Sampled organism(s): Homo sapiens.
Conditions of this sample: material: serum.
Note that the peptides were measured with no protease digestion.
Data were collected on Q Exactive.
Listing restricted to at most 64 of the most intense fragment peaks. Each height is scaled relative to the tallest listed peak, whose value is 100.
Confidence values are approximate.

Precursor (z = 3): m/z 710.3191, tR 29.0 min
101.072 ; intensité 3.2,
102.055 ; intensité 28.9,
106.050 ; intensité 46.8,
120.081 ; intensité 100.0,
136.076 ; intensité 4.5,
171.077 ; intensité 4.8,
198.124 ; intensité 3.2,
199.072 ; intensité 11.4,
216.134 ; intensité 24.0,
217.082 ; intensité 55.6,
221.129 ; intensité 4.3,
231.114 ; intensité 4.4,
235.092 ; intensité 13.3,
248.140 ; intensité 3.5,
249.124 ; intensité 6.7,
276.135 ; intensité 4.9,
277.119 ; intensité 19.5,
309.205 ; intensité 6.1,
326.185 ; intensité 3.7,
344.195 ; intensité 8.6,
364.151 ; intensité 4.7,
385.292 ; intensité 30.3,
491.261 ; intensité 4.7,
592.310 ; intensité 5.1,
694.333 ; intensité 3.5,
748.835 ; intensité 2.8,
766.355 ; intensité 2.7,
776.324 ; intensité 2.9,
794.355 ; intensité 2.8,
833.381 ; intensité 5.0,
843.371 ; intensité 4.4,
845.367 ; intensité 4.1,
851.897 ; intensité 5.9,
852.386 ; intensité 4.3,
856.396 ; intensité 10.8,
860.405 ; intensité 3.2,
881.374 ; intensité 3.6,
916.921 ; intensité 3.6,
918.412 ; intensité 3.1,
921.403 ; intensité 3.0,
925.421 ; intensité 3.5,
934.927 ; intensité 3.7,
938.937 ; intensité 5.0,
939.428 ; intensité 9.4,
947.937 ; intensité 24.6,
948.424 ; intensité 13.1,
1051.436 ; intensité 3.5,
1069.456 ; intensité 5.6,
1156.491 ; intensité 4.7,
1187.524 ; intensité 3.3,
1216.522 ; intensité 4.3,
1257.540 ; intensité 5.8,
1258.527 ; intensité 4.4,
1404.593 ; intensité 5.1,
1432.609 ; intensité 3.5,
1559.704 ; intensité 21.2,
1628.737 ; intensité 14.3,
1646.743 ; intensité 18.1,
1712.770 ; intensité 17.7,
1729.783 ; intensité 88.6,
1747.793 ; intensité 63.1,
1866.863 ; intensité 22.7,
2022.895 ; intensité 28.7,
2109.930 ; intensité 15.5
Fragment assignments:
mz,ion
106.050,y1
235.092,y2
216.134,b2
344.195,b3
491.261,b4
592.310,b5
694.333,b12²⁺
1559.704,b14
1646.743,b15
1747.793,b16
947.937,b17²⁺
217.082,y2-H2O
364.151,y3-H2O
881.374,y8-NH3
1432.609,y13-H2O
198.124,b2-H2O
326.185,b3-H2O
1628.737,b15-H2O
1729.783,b16-H2O
938.937,b17-H2O²⁺
939.428,b17-NH3²⁺
221.129,internal-FT-CO
231.114,internal-FT-H2O
248.140,internal-QF-CO
249.124,internal-FT
276.135,internal-QF
277.119,internal-FE
101.072,immonium Q
102.055,immonium E
120.081,immonium F
136.076,immonium Y
Candidate sequences:
1. SKQFTSSTSYNRGDSTFES | 99%
Calculated mass: 2127.9345 Da
Share of listed intensity explained: 71%
Bond coverage: 10 of 18
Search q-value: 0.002
Species: Homo sapiens